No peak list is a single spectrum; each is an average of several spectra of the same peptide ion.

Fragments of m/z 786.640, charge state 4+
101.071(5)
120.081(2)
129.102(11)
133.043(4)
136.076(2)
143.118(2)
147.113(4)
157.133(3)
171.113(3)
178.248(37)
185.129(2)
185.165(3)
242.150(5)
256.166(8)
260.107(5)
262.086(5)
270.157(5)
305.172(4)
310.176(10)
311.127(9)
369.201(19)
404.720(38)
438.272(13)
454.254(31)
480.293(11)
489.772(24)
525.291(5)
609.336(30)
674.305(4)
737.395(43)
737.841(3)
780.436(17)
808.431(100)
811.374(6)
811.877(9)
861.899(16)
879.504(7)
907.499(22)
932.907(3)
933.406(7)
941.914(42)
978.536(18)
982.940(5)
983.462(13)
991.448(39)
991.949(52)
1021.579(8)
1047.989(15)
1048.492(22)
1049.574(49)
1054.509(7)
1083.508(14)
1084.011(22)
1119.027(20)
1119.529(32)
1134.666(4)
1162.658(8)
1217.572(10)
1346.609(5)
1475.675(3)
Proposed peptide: [Acetyl]-ARPLEQAVAAIVC[Carbamidomethyl]TFQEYAGRC[Carbamidomethyl]GDKYK [99%]
Modifications: acetylation on the N-terminus, carbamidomethylation on C13 and carbamidomethylation on C22
Calculated mass: 3142.5328 Da
Bonds covered: 19 of 26
Species: Homo sapiens
Peak labels: 147.113 (y1); 310.176 (y2); 438.272 (y3); 1054.509 (y9); 1217.572 (y10); 1346.609 (y11); 737.841 (y12 2+); 811.374 (y13 2+); 861.899 (y14 2+); 941.914 (y15 2+); 991.448 (y16 2+); 1047.989 (y17 2+); 1083.508 (y18 2+); 1119.027 (y19 2+); 270.157 (b2); 480.293 (b4); 609.336 (b5); 305.172 (b5 2+); 737.395 (b6); 369.201 (b6 2+); 808.431 (b7); 404.720 (b7 2+); 907.499 (b8); 454.254 (b8 2+); 978.536 (b9); 489.772 (b9 2+); 1049.574 (b10); 525.291 (b10 2+); 1162.658 (b11); 129.102 (y1-H2O); 932.907 (y15-H2O 2+); 933.406 (y15-NH3 2+); 982.940 (y16-NH3 2+); 780.436 (a7); 879.504 (a8); 1021.579 (a10); 1134.666 (a11); 143.118 (int. AV-CO); 157.133 (int. AI-CO); 171.113 (int. AV); 185.129 (int. AI); 242.150 (int. AVA); 256.166 (int. AAI); 260.107 (int. VC[Carbamidomethyl]); 262.086 (int. C[Carbamidomethyl]T); 101.071 (Q immonium); 120.081 (F immonium); 133.043 (C(cam) immonium); 136.076 (Y immonium); 811.877 (y13 2+ isotope); 991.949 (y16 2+ isotope); 1048.492 (y17 2+ isotope); 1084.011 (y18 2+ isotope); 1119.529 (y19 2+ isotope)

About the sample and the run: The sample comes from Homo sapiens. Fragmentation mode: HCD.